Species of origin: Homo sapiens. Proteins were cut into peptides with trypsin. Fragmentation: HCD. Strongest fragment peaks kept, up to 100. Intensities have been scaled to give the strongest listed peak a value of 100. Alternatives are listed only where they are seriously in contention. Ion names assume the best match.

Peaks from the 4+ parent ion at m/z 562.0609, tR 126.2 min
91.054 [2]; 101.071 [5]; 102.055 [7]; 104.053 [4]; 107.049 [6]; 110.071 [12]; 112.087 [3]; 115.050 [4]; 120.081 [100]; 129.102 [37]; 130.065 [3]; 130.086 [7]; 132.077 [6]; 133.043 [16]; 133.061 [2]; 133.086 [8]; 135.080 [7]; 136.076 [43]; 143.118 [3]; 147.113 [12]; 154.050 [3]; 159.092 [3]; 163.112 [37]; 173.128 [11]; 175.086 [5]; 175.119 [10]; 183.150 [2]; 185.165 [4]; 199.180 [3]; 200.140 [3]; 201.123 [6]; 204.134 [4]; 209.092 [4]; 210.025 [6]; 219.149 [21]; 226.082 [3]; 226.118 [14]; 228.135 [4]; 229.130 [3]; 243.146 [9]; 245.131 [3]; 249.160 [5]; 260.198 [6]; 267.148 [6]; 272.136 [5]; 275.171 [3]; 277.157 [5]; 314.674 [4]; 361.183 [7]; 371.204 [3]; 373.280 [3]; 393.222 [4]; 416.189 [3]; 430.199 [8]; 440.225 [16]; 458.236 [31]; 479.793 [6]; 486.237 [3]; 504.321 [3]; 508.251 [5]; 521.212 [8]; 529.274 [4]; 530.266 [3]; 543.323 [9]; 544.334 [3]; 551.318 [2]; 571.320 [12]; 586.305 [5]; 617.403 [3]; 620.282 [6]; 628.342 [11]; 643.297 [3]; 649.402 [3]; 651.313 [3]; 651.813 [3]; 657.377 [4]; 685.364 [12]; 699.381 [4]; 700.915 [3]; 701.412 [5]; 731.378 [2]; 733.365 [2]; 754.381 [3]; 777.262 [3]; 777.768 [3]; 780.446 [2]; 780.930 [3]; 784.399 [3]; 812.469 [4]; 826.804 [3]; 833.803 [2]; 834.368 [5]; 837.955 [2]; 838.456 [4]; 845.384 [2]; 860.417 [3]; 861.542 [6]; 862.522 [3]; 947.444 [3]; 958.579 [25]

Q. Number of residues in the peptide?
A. It contains 20 residues.

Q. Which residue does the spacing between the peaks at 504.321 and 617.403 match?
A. The separation is 113.082, consistent with leucine or isoleucine (L/I) at residue mass 113.084.

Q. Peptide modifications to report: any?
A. Yes, the peptide bears carbamidomethylation on C8.

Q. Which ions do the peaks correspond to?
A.
147.113 → y1
260.198 → y2
373.280 → y3
504.321 → y4
617.403 → y5
958.579 → y8
479.793 → y8++
700.915 → y12++
780.930 → y13++
837.955 → y15++
272.136 → b2
371.204 → b3
458.236 → b4
571.320 → b5
628.342 → b6
314.674 → b6++
685.364 → b7
845.384 → b8
129.102 → y1-H2O
130.086 → y1-NH3
440.225 → b4-H2O
277.157 → b5-H2O++
543.323 → a5
228.135 → int LGG
586.305 → int PPFLM
104.053 → immonium M
112.087 → immonium R-NH3
120.081 → immonium F
133.043 → immonium C(cam)
701.412 → y12++ isotope
838.456 → y15++ isotope

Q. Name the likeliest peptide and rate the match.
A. RDVSLGGC[Carbamidomethyl]SLNKPPFLMLLK (99%)